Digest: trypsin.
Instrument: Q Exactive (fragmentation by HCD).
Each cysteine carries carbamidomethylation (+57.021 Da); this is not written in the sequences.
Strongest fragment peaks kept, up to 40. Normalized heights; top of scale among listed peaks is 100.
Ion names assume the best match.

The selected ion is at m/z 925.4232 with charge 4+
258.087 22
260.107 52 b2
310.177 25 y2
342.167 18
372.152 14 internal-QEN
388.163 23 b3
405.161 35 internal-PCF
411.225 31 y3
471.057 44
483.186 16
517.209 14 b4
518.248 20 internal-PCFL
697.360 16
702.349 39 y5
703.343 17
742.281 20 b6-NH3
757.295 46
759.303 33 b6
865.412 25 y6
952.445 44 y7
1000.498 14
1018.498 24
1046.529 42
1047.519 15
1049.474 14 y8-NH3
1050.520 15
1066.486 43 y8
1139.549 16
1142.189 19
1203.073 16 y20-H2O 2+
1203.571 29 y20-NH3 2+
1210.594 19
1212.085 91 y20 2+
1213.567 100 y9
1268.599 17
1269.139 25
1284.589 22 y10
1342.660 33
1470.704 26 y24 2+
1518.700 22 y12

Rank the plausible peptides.
MQQENQPCFLPNTIRDHASFAFNSYYQTYK
Est. probability: 99%

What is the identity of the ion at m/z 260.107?
The signal at m/z 260.107 corresponds to b2, namely the first 2 residues (MQ), charge 1+.

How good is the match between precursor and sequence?
That is an error of -2.2 ppm, since the calculated m/z is 925.4252.

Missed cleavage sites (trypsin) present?
Missed cleavages: 1; C-terminal to R15.

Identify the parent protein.
histidine kinase (AT9943_LOCUS20554, A0A7G2FHX5, Arabidopsis thaliana), residues 1258 to 1287 (shared; other genes: 2).